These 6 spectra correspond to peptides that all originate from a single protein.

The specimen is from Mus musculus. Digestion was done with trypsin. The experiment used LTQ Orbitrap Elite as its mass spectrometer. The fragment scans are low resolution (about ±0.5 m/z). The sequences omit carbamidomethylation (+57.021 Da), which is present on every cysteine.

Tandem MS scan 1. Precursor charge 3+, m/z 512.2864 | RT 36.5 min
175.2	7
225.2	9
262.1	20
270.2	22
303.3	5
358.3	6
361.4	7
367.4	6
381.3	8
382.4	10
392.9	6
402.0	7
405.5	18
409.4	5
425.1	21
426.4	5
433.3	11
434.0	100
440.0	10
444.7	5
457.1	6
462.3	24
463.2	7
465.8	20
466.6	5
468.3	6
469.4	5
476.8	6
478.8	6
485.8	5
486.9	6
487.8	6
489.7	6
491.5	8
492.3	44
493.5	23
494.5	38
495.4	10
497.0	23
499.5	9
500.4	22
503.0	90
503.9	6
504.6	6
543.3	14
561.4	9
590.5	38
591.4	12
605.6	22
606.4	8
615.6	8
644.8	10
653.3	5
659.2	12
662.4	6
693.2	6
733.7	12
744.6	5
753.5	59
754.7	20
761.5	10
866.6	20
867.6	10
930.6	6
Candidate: TKTIVSTAQISETR, confident
Explained peaks:
y(1): 175.2
y(6)(2+): 367.4
b(8)(2+): 402.0
y(3): 405.5
b(4)-H2O: 426.4
b(9)(2+): 465.8
y(4): 492.3
y(9)(2+): 497.0
y(5): 605.6
y(12)-H2O(2+): 644.8
y(6): 733.7
b(9): 930.6

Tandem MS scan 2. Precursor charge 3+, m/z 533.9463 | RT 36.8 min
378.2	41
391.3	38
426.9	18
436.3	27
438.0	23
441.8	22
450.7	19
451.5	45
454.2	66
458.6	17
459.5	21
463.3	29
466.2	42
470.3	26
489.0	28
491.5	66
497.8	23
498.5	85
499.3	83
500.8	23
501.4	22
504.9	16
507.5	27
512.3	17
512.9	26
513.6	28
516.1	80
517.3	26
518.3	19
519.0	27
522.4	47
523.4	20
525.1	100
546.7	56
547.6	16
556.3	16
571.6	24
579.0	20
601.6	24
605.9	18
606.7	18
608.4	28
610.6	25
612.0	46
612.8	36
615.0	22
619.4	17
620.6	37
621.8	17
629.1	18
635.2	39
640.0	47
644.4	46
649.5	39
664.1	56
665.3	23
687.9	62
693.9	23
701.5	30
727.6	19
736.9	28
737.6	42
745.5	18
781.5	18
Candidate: [-17.0265]-QEHIQVTHGQVGVGK, confident
Explained peaks:
b(3): 378.2
y(8)(2+): 391.3
y(9)(2+): 441.8
y(13)(3+): 454.2
y(5): 459.5
y(10)(2+) or b(4): 491.5
b(9)(2+): 507.5
b(10)(2+): 571.6
y(12)(2+): 612.0
b(5): 619.4
y(7): 644.4
b(12)(2+): 649.5
b(14)(2+): 727.6
y(8): 781.5

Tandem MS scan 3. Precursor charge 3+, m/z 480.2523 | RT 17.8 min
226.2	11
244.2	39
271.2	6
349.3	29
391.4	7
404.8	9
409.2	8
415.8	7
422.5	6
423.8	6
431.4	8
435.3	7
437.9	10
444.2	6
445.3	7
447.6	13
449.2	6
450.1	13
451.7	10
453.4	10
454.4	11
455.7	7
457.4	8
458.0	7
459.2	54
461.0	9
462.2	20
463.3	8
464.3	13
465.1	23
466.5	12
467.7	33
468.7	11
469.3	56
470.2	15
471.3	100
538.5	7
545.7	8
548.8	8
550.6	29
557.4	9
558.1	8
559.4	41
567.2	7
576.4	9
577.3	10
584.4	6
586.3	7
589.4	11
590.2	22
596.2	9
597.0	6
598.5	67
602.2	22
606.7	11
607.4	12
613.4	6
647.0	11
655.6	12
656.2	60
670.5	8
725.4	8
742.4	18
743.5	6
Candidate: KPEEEEPKVEPK, fairly confident
Explained peaks:
b(2) or y(2)-H2O: 226.2
y(2): 244.2
y(6)(2+): 349.3
y(4)-H2O: 454.4
b(5)-NH3: 596.2
b(10)(2+): 598.5
y(10)(2+): 607.4
b(5): 613.4
b(11)(2+) or y(11)-H2O(2+): 647.0
y(11)(2+): 656.2
b(6): 742.4
b(6)+i: 743.5

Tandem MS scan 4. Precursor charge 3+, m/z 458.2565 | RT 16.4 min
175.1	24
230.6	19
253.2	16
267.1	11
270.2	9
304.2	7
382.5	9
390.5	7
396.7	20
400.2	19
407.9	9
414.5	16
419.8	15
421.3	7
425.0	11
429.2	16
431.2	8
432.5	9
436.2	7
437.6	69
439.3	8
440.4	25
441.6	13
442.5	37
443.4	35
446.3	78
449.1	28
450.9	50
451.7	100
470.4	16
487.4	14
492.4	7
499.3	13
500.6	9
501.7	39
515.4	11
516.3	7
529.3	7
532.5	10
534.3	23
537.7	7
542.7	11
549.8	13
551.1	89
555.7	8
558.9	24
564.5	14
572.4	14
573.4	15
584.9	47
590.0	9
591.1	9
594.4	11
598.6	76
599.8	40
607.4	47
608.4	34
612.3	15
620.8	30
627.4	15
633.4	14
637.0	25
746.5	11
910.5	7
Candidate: RDQVQITQEKK, confident
Explained peaks:
b(3): 400.2
b(7)(2+): 421.3
y(7)(2+): 437.6
y(8)(2+): 487.4
b(4): 499.3
y(4)-NH3: 515.4
b(9)(2+): 549.8
y(9)(2+): 551.1
b(5): 627.4
y(5): 633.4
y(6): 746.5

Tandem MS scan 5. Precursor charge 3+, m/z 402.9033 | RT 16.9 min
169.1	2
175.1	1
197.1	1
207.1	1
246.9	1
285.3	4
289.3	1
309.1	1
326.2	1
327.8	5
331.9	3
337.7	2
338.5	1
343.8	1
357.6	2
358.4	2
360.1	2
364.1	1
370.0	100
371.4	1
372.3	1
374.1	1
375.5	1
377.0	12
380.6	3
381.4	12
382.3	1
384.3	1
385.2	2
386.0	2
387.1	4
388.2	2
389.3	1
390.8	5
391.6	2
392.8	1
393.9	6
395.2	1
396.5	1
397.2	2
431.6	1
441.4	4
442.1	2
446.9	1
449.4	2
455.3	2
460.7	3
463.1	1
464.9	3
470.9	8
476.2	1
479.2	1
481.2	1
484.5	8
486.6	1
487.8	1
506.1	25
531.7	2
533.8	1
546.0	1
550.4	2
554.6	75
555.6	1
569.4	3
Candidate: VPEEKRPVPR, confident
Explained peaks:
y(9)(3+) or b(6)(2+): 370.0
y(6)(2+): 377.0
y(7)(2+): 441.4
b(4): 455.3
y(8)(2+): 506.1
y(9)(2+): 554.6

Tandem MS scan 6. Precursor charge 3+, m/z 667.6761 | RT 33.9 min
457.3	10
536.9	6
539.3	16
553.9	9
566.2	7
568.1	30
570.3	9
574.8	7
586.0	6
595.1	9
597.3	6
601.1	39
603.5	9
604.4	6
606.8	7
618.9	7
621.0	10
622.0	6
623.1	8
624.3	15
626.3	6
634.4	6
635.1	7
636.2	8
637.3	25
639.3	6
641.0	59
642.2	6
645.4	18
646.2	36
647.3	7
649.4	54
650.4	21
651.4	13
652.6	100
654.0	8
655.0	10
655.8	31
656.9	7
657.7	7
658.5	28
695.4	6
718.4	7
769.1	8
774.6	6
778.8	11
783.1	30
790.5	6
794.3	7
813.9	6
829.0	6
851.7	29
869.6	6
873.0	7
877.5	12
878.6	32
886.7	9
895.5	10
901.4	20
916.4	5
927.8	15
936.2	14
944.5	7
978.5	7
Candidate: SIVHEEVTKTSQASEEVK, confident
Explained peaks:
y(10)(2+) or b(10)-H2O(2+): 553.9
b(5): 566.2
y(15)(3+): 568.1
y(16)(3+): 601.1
y(12)(2+): 654.0
b(6): 695.4
y(13)(2+): 718.4
y(14)(2+): 783.1
y(7): 790.5
b(7): 794.3
b(15)(2+): 813.9
y(15)(2+): 851.7
y(8): 877.5
b(16)(2+): 878.6
b(8): 895.5
y(16)(2+): 901.4
b(17)(2+): 927.8
y(9): 978.5

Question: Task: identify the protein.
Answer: Titin (Ttn, A2ASS6).